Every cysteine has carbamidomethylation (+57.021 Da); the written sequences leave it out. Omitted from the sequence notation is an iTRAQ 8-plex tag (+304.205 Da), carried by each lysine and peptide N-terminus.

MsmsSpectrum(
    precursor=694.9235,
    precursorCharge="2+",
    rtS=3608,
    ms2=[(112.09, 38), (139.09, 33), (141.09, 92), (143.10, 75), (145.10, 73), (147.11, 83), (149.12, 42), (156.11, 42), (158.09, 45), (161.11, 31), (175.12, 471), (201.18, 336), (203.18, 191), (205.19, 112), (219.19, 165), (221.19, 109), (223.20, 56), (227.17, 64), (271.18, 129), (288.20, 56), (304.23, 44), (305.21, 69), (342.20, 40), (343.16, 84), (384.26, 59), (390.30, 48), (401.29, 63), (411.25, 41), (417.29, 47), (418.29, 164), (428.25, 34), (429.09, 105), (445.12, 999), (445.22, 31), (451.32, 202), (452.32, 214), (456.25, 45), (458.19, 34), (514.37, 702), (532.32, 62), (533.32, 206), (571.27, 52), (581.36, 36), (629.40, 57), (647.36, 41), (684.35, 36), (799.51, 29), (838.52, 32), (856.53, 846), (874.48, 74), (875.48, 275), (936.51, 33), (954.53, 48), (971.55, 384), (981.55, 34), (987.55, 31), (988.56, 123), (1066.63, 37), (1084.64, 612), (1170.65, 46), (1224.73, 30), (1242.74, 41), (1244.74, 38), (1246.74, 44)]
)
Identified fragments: 175.12 [y1], 288.20 [y2], 401.29 [y3], 514.37 [y4], 629.40 [y5], 799.51 [y7], 856.53 [y8], 971.55 [y9], 418.29 [b1], 533.32 [b2], 647.36 [b4], 875.48 [b6], 988.56 [b7], 158.09 [y1-NH3], 271.18 [y2-NH3], 384.26 [y3-NH3], 838.52 [y8-H2O], 954.53 [y9-NH3], 390.30 [a1], 227.17 [int. LL], 342.20 [int. LDL], 343.16 [int. DGGL], 112.09 [imm R-NH3], 305.21 [intact tag]
Match: LDGGLDLLLR
Confidence: 99%
Runners-up: -
Mods: only the fixed ones | Formula: C55[13C]7H109N16[15N]O18 | Calculated monoisotopic mass: 1387.8342 Da | Protein: NAD(+) hydrolase SARM1 (Sarm1, D3ZUM2) | Location: 122-131 | Stretches of unproven order: none

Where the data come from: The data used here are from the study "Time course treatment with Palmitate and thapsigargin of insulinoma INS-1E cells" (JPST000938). This one is from Rattus rattus. Rat INS-1E insulinoma cells were treated with palmitate or thapsigargin over a time course (0, 4, 16, 24 h) in biological duplicate, each set labelled with iTRAQ 8-plex. The study maps the beta-cell proteome response to lipotoxicity and ER stress. The sample: material: INS-1E insulinoma cells; strain: INS-1E. The peptides come from proteins digested with trypsin. Instrument = LTQ Orbitrap Velos; fragmentation = HCD.